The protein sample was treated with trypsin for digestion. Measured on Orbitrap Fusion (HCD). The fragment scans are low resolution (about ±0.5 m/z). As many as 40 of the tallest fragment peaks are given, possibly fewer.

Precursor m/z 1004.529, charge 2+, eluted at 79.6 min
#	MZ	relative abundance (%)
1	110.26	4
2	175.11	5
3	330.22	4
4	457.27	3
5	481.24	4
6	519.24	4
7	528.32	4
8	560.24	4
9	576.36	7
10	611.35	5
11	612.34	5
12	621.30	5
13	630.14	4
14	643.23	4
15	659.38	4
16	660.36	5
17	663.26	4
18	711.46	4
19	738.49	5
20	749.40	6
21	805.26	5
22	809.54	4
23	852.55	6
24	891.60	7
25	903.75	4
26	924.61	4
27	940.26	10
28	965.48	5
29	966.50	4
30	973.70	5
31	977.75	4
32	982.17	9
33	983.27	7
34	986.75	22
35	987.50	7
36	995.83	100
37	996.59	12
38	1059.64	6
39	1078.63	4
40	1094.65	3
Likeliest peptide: EPGVQHTAETVAQALTISR (prob. 0.90)
Mods: none | Elemental formula: C85H142N26O30 | Calculated monoisotopic mass: 2007.0385 Da | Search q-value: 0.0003
Peak identities:
110.26  imm. H
175.11  y1
660.36  y6
749.40  b7
891.60  y17^2
940.26  y18^2
995.83  precursor-H2O^2
1059.64  y10